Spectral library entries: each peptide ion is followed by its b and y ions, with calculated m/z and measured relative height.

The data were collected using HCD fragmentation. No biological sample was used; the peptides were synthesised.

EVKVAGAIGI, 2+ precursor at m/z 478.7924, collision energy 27
[132.102,0.31] = y(1)+;
[189.123,1.00] = y(2)+;
[229.118,0.02] = b(2)+;
[302.207,0.12] = y(3)+;
[328.192,0.02] = b(7)++;
[357.213,0.01] = b(3)+;
[413.245,0.02] = b(9)++;
[456.282,0.04] = b(4)+;
[527.319,0.04] = b(5)+;
[584.340,0.03] = b(6)+;
[655.377,0.26] = b(7)+;
[728.466,0.11] = y(8)+;
[768.461,0.22] = b(8)+;
[825.483,0.14] = b(9)+

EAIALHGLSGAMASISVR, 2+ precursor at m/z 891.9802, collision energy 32
[175.119,0.13] = y(1)+;
[201.087,0.14] = b(2)+;
[274.187,0.03] = y(2)+;
[314.171,0.22] = b(3)+;
[361.219,0.05] = y(3)+;
[385.208,0.32] = b(4)+;
[474.303,0.03] = y(4)+;
[498.292,0.07] = b(5)+;
[632.373,0.04] = y(6)+;
[635.351,0.14] = b(6)+;
[643.338,0.51] = y(13)++;
[692.373,0.10] = b(7)+;
[699.880,0.06] = y(14)++;
[735.398,0.09] = y(15)++;
[763.413,0.04] = y(7)+;
[791.940,0.07] = y(16)++;
[805.457,0.07] = b(8)+;
[834.450,0.06] = y(8)+;
[891.472,0.17] = y(9)+;
[978.504,0.42] = y(10)+;
[1020.547,0.03] = b(11)+;
[1091.588,0.19] = y(11)+;
[1148.609,1.00] = y(12)+;
[1151.588,0.02] = b(12)+;
[1285.668,0.55] = y(13)+;
[1309.657,0.03] = b(14)+;
[1398.752,0.12] = y(14)+;
[1469.789,0.04] = y(15)+

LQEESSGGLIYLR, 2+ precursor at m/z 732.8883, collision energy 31
[175.119,0.10] = y(1)+;
[242.150,0.57] = b(2)+;
[288.203,0.08] = y(2)+;
[371.193,0.16] = b(3)+;
[451.266,0.25] = y(3)+;
[500.235,0.05] = b(4)+;
[564.350,0.14] = y(4)+;
[676.346,0.03] = y(12)++;
[677.434,0.04] = y(5)+;
[734.456,0.12] = y(6)+;
[791.477,0.28] = y(7)+;
[878.509,0.34] = y(8)+;
[901.426,0.02] = b(9)+;
[965.541,0.53] = y(9)+;
[1094.584,0.39] = y(10)+;
[1223.627,1.00] = y(11)+

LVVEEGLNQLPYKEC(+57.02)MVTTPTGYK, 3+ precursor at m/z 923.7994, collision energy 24
[147.113,0.02] = y(1)+;
[213.160,0.91] = b(2)+;
[310.176,0.01] = y(2)+;
[312.228,0.21] = b(3)+;
[367.198,0.02] = y(3)+;
[441.271,0.14] = b(4)+;
[565.298,0.23] = y(5)+;
[570.313,0.10] = b(5)+;
[579.270,0.02] = y(10)++;
[627.335,0.06] = b(6)+;
[666.346,0.09] = y(6)+;
[707.839,0.15] = y(12)++;
[740.419,0.07] = b(7)+;
[767.393,0.25] = y(7)+;
[789.371,0.03] = y(13)++;
[806.933,0.02] = b(14)++;
[837.897,1.00] = y(14)++;
[854.462,0.03] = b(8)+;
[866.462,0.17] = y(8)+;
[886.948,0.02] = b(15)++;
[894.439,0.21] = y(15)++;
[952.468,0.01] = b(16)++;
[958.468,0.07] = y(16)++;
[982.520,0.10] = b(9)+;
[997.502,0.09] = y(9)+;
[1015.490,0.32] = y(17)++;
[1072.032,0.11] = y(18)++;
[1095.604,0.15] = b(10)+;
[1100.542,0.55] = y(19)++;
[1157.533,0.09] = y(10)+;
[1165.064,0.41] = y(20)++;
[1229.585,0.59] = y(21)++;
[1230.611,0.53] = b(22)++;
[1279.119,0.79] = y(22)++;
[1286.576,0.06] = y(11)+;
[1328.653,0.03] = y(23)++;
[1674.787,0.08] = y(14)+

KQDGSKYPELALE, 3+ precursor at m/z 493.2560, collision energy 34
[148.060,1.00] = y(1)+;
[257.161,0.02] = b(2)+;
[261.145,0.20] = y(2)+;
[372.188,0.04] = b(3)+;
[404.203,0.01] = b(7)++;
[452.730,0.02] = b(8)++;
[516.241,0.03] = b(5)+;
[517.251,0.15] = b(9)++;
[553.790,0.02] = y(10)++;
[573.793,0.17] = b(10)++;
[609.312,0.25] = b(11)++;
[644.336,0.04] = b(6)+;
[665.854,0.03] = b(12)++;
[675.333,0.01] = y(12)++;
[807.400,0.08] = b(7)+;
[1033.495,0.01] = b(9)+

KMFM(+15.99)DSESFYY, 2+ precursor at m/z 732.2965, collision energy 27
[182.081,0.32] = y(1)+;
[345.145,0.55] = y(2)+;
[486.694,0.05] = b(8)++;
[492.213,0.02] = y(3)+;
[554.247,0.04] = b(4)+;
[560.228,0.02] = b(9)++;
[669.273,0.07] = b(5)+;
[756.305,0.05] = b(6)+;
[885.348,0.13] = b(7)+;
[972.380,0.32] = b(8)+;
[1119.448,1.00] = b(9)+;
[1282.512,0.22] = b(10)+

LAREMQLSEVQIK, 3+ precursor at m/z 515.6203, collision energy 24
[147.113,0.06] = y(1)+;
[185.128,0.04] = b(2)+;
[244.166,0.02] = y(4)++;
[260.197,0.05] = y(2)+;
[301.160,0.03] = b(5)++;
[341.230,0.02] = b(3)+;
[352.203,0.10] = y(6)++;
[365.189,0.34] = b(6)++;
[388.255,0.05] = y(3)+;
[408.745,0.07] = y(7)++;
[421.731,0.10] = b(7)++;
[465.247,0.07] = b(8)++;
[470.272,0.02] = b(4)+;
[487.324,0.19] = y(4)+;
[529.769,0.02] = b(9)++;
[601.313,0.12] = b(5)+;
[616.366,0.36] = y(5)+;
[680.866,0.11] = y(11)++;
[699.874,0.03] = b(12)++;
[703.398,1.00] = y(6)+;
[716.385,0.13] = y(12)++;
[729.371,0.57] = b(6)+;
[816.483,0.32] = y(7)+;
[842.455,0.13] = b(7)+;
[929.487,0.01] = b(8)+;
[944.541,0.01] = y(8)+;
[1058.530,0.01] = b(9)+;
[1285.657,0.01] = b(11)+

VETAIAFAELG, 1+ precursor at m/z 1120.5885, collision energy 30
[229.118,0.43] = b(2)+;
[330.166,0.43] = b(3)+;
[401.203,1.00] = b(4)+;
[514.287,0.48] = b(5)+;
[585.324,0.80] = b(6)+;
[732.393,0.44] = b(7)+;
[803.430,0.43] = b(8)+;
[892.477,0.29] = y(9)+

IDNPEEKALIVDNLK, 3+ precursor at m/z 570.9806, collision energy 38
[147.113,0.74] = y(1)+;
[229.118,0.75] = b(2)+;
[260.197,0.39] = y(2)+;
[343.161,0.14] = b(3)+;
[374.240,0.50] = y(3)+;
[489.267,0.65] = y(4)+;
[588.335,1.00] = y(5)+;
[684.890,0.33] = y(12)++;
[701.419,0.76] = y(6)+;
[814.503,0.50] = y(7)+;
[885.540,0.64] = y(8)+;
[897.431,0.12] = b(8)+;
[1013.635,0.16] = y(9)+;
[1142.678,0.14] = y(10)+

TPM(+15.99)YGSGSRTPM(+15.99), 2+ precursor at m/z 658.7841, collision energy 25
[166.053,0.01] = y(1)+;
[199.108,0.12] = b(2)+;
[263.106,0.24] = y(2)+;
[346.143,0.07] = b(3)+;
[364.154,0.05] = y(3)+;
[477.211,0.01] = b(9)++;
[486.216,0.01] = y(9)++;
[509.206,0.20] = b(4)+;
[520.255,0.05] = y(4)+;
[527.735,0.18] = b(10)++;
[559.734,0.43] = y(10)++;
[566.228,0.09] = b(5)+;
[576.261,0.22] = b(11)++;
[607.287,0.08] = y(5)+;
[608.260,1.00] = y(11)++;
[653.260,0.06] = b(6)+;
[664.308,0.23] = y(6)+;
[710.281,0.02] = b(7)+;
[751.340,0.23] = y(7)+;
[808.362,0.61] = y(8)+;
[953.415,0.06] = b(9)+;
[971.425,0.38] = y(9)+;
[1054.462,0.19] = b(10)+;
[1118.460,0.16] = y(10)+